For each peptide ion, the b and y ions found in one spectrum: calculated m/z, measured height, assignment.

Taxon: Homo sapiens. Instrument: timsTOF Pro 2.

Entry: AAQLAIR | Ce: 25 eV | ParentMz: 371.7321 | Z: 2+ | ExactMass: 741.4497
# Ion m/z|intensity (%)|Annotation
288.203|23|y2
359.240|70|y3
472.324|100|y4
600.383|30|y5
671.420|25|y6

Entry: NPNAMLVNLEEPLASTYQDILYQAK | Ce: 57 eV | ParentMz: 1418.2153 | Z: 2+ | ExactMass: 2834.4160
# Ion m/z|intensity (%)|Annotation
346.208|38|y3
397.183|30|b4
509.272|100|y4
528.224|33|b5
622.356|30|y5
641.308|85|b6
735.440|23|y6
740.376|40|b7
850.467|31|y7
854.419|16|b8
967.503|15|b9
978.525|33|y8
1096.546|35|b10
1141.589|34|y9
1225.588|34|b11
1242.636|44|y10
1329.668|38|y11
1506.762|24|b14
1610.842|49|y14

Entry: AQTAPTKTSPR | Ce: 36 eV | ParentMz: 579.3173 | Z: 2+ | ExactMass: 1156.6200
# Ion m/z|intensity (%)|Annotation
301.151|56|b3
372.188|55|b4
469.241|83|b5
570.288|54|b6
786.447|84|y7
799.431|17|b8
857.484|100|y8